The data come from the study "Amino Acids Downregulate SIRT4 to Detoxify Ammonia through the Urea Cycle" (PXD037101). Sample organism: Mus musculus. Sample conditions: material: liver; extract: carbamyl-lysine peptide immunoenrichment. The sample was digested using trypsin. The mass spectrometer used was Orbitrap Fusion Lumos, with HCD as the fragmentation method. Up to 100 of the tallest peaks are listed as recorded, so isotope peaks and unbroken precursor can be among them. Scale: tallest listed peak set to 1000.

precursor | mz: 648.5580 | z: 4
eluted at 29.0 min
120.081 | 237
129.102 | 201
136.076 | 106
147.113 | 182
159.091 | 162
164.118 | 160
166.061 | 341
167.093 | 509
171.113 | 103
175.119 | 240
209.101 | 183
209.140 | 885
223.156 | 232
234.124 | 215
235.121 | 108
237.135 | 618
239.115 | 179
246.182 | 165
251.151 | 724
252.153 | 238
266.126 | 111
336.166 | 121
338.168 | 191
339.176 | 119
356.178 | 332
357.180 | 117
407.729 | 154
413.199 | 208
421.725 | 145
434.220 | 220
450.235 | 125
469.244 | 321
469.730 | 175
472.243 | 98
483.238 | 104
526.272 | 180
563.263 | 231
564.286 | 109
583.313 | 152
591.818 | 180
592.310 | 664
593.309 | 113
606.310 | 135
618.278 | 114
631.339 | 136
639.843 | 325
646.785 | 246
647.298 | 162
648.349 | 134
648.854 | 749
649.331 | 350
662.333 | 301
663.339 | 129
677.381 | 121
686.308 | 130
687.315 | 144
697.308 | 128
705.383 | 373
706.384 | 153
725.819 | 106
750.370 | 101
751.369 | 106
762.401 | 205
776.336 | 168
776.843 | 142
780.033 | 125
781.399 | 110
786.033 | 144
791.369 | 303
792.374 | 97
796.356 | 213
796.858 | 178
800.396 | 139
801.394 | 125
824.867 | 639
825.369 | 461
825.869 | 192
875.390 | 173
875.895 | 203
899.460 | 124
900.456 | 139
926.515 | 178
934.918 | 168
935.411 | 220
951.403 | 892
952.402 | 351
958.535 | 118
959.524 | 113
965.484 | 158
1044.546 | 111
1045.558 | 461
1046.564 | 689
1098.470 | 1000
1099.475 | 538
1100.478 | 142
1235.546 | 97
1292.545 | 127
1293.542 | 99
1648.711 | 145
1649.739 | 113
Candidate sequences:
  HVHAFIHTPTGTH[Carbamidomethyl]FC[Carbamidomethyl]EVEQMR (confidence 0.75)
Explained peaks: y1 175.119; y3 434.220; y4 563.263; y5 662.333; y6 791.369; y7 951.403; y8 1098.470; y9 1292.545; y9 2+ 646.785; y10 2+ 697.308; y11 2+ 725.819; y12 2+ 776.336; y13 1648.711; y13 2+ 824.867; y14 2+ 875.390; b2 237.135; b5 592.310; b6 705.383; b7 2+ 421.725; b8 2+ 472.243; y3-NH3 2+ 209.101; y15-H2O 2+ 934.918; y15-NH3 2+ 935.411; b3-H2O 356.178; a2 209.140; IH-CO internal 223.156; HT internal 239.115; IH internal 251.151; HTP internal 336.166; VEQ internal 357.180; Imm-F 120.081; IH internal iso1 252.153; b5 iso1 593.309; y5 iso1 663.339; b6 iso1 706.384; y12 2+ iso1 776.843; y6 iso1 792.374; y13 2+ iso1 825.369; y13 2+ iso2 825.869; y14 2+ iso1 875.895; y7 iso1 952.402; y8 iso1 1099.475; y8 iso2 1100.478; y9 iso1 1293.542